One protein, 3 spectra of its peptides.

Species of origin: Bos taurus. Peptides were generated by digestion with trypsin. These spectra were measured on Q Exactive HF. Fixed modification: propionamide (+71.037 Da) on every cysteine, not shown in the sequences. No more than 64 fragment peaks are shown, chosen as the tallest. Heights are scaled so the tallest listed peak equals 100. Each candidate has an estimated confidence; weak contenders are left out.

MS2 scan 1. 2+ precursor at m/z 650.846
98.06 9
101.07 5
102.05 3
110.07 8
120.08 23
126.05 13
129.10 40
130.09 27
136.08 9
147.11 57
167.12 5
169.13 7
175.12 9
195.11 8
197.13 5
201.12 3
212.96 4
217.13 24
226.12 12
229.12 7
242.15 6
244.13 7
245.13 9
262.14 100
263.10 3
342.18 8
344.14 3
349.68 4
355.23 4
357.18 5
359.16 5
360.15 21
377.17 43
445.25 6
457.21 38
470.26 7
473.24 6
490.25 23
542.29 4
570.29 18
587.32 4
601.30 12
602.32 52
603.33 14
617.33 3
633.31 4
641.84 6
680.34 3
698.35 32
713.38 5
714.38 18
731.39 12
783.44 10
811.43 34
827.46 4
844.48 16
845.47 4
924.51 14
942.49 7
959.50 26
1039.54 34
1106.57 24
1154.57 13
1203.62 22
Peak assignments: 147.11 y1; 262.14 y2; 377.17 y3; 490.25 y4; 603.33 y5; 731.39 y6; 844.48 y7; 959.50 y8; 1106.57 y9; 1203.62 y10; 602.32 y10++; 195.11 b2; 342.18 b3; 457.21 b4; 570.29 b5; 698.35 b6; 811.43 b7; 924.51 b8; 1039.54 b9; 1154.57 b10; 129.10 y1-H2O; 130.09 y1-NH3; 244.13 y2-H2O; 359.16 y3-H2O; 713.38 y6-H2O; 680.34 b6-H2O; 167.12 a2; 542.29 a5; 783.44 a7; 641.84 p-H2O++; 201.12 int DI-CO; 217.13 int PF-CO; 229.12 int DI; 242.15 int IQ; 245.13 int PF; 263.10 int FD; 344.14 int IDD; 355.23 int IQI; 357.18 int DIQ; 360.15 int PFD; 470.26 int DIQI; 473.24 int PFDI; 601.30 int PFDIQ; 714.38 int PFDIQI; 101.07 imm Q; 120.08 imm F
Proposed peptide: PPFDIQIIDDK [0.99]

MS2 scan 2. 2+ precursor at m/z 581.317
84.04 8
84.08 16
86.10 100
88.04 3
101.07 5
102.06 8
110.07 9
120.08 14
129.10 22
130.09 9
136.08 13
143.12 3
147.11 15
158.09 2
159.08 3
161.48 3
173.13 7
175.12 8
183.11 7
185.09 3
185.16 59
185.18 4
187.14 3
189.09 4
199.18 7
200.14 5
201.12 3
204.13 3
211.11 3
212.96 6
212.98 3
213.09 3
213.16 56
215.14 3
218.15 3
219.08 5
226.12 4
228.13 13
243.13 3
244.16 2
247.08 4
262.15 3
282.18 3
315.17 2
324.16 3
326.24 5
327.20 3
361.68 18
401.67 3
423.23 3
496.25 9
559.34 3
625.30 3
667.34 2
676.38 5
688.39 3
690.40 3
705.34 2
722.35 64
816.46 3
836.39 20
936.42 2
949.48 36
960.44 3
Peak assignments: 175.12 y1; 262.15 y2; 496.25 y4; 625.30 y5; 722.35 y6; 361.68 y6++; 836.39 y7; 949.48 y8; 213.16 b2; 326.24 b3; 158.09 y1-NH3; 185.16 a2; 200.14 int LN-CO; 228.13 int LN; 327.20 int VLN; 84.04 imm E-H2O; 86.10 imm L/I; 102.06 imm E; 120.08 imm F
Proposed peptide: IVLNPEFSSR [0.99]

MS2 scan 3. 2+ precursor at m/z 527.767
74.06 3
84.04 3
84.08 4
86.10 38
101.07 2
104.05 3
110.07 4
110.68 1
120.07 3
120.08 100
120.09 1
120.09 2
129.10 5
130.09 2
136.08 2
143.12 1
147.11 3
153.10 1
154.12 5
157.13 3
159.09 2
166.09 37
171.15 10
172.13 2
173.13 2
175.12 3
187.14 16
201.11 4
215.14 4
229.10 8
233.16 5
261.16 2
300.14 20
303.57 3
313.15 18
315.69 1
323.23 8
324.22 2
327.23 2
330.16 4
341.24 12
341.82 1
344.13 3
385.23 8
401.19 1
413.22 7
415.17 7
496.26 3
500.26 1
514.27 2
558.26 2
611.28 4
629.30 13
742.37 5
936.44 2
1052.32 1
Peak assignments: 166.09 y1; 313.15 y2; 215.14 b2; 330.16 b3; 558.26 b5; 629.30 b6; 742.37 b7; 611.28 b6-H2O; 74.06 a1; 187.14 a2; 201.11 int PM-CO; 229.10 int PM; 233.16 int IF-CO; 261.16 int IF; 300.14 int PMA; 344.13 int DPM; 413.22 int PMAI; 415.17 int DPMA; 86.10 imm L/I; 104.05 imm M; 120.08 imm F
Proposed peptide: TLDPMAIFF [0.99]

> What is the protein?
Acyl-coenzyme A synthetase ACSM1, mitochondrial (ACSM1, Q9BEA2).

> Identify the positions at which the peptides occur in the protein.
TLDPMAIFF (217-225), PPFDIQIIDDK (394-404), IVLNPEFSSR (515-524).

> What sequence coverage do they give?
covered=30; length=577 residues; coverage=5%